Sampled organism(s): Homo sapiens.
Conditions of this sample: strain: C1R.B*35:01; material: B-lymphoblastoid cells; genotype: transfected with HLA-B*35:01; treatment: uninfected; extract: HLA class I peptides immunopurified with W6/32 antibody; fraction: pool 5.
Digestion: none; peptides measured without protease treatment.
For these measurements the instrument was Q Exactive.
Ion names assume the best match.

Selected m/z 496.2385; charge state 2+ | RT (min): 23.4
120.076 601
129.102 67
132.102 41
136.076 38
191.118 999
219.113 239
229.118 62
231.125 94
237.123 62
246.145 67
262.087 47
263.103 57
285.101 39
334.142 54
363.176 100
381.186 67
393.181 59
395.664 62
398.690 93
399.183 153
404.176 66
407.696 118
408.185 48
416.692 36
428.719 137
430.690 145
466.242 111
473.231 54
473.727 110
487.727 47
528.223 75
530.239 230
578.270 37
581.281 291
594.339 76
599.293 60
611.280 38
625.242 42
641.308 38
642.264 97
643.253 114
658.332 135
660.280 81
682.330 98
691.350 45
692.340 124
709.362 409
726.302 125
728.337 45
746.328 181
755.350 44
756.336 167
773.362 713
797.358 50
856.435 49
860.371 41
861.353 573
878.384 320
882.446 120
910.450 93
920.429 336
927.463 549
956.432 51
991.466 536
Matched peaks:
  132.102 y1 +L
  246.145 y2 +N
  393.181 y3 +M[+15.9949]
  530.239 y4 +H
  658.332 y5 +K
  773.362 y6 +D
  920.429 y7 +F
  219.113 b2 +AF
  334.142 b3 +D
  599.293 b5 +KH
  746.328 b6 +M[+15.9949]
  860.371 b7 +N
  430.690 b7²⁺
  229.118 y2-NH3
  466.242 y4-CH4SO
  594.339 y5-CH4SO
  641.308 y5-NH3
  709.362 y6-CH4SO
  755.350 y6-H2O
  756.336 y6-NH3
  856.435 y7-CH4SO
  581.281 b5-H2O
  682.330 b6-CH4SO
  191.118 a2
  487.727 prec-NH3²⁺
  991.466 prec
  262.087 internal M[+15.9949]N
  263.103 internal FD
  285.101 internal HM[+15.9949]
  381.186 internal DKH
  528.223 internal DKHM[+15.9949]
Candidates: {"AFDKHM[+15.9949]NL": "99%"}
Modifications: oxidation on M6
Formula: C43H66N12O13S
Calculated mass: 990.4593 Da
Explained intensity: 56%
Bonds covered: 7 of 7
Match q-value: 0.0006
Neutral mass: 990.462 Da